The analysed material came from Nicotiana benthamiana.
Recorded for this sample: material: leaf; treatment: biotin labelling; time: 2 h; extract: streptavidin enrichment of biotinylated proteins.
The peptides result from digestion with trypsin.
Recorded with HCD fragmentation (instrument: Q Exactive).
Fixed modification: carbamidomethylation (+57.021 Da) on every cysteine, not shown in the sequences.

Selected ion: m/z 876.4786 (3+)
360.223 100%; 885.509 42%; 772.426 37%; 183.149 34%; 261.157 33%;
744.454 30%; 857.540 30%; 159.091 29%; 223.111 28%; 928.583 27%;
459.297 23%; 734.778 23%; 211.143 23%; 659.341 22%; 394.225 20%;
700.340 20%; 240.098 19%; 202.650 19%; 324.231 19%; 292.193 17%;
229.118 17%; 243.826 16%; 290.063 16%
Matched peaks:
ion	m/z
y2+ +NK	261.157
y3+ +V	360.223
y4+ +V	459.297
y7+ +ATL	744.454
y8+ +L	857.540
y9+ +A	928.583
b6+	659.341
b7+ +I	772.426
b8+ +I	885.509
internal PI-CO	183.149
internal PI	211.143
internal DI	229.118
internal PIL	324.231
Shortlist:
1) N[Deamidated]GYPILIIAEDIEQEALATLVVNK (0.85)
2) another sequence or form (0.15)
Elemental formula: C119H195N27O39
Monoisotopic mass: 2626.4105 Da
Explained intensity: 68%
Bond coverage: 9 of 23
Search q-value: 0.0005
Residues the ladder does not order: N1-L6, A9-E15, A18-L20, N23-K24